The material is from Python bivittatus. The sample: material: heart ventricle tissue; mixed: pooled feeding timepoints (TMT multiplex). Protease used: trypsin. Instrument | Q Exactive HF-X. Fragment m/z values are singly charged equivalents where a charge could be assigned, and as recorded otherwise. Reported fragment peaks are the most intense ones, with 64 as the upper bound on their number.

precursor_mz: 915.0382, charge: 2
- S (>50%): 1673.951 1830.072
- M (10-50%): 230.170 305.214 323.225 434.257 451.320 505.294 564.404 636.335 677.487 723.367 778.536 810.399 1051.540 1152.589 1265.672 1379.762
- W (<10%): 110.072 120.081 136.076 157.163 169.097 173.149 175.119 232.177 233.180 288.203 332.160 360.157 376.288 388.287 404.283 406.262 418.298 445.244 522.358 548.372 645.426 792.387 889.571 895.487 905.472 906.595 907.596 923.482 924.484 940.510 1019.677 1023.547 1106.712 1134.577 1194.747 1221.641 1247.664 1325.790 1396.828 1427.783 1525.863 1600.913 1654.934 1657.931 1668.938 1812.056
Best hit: (tmtpro)-EAMSSLQTLLK(tmtpro) (prob. 0.99)
Modifications: a TMTpro tag on the N-terminus and a TMTpro tag on K11
Formula: C68[13C]14H143N15[15N]4O24S
Theoretical neutral mass: 1828.0625 Da
Mass error: -0.4 ppm
Backbone bonds with an ion: 10 of 10
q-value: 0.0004
Protein match: Leucine-rich PPR motif-containing protein, mitochondrial (LRPPRC, A0A9F2NB06)
Species: Python bivittatus
Measured neutral mass: 1828.062 Da
Ions assigned: {"y1": 451.320, "y2": 564.404, "b7": 1051.540, "b1": 434.257, "cleaved tag": 305.214, "b8": 1152.589, "y4": 778.536, "b2": 505.294, "b5": 810.399, "b3": 636.335, "b9": 1265.672, "y3": 677.487, "b4": 723.367, "b9-H2O": 1247.664, "b8-H2O": 1134.577, "b5-H2O": 792.387, "b6": 923.482, "y7": 1106.712, "y6": 1019.677, "b6-H2O": 905.472, "y5-NH3": 889.571, "a1": 406.262, "a6": 895.487, "a7": 1023.547, "y5": 906.595}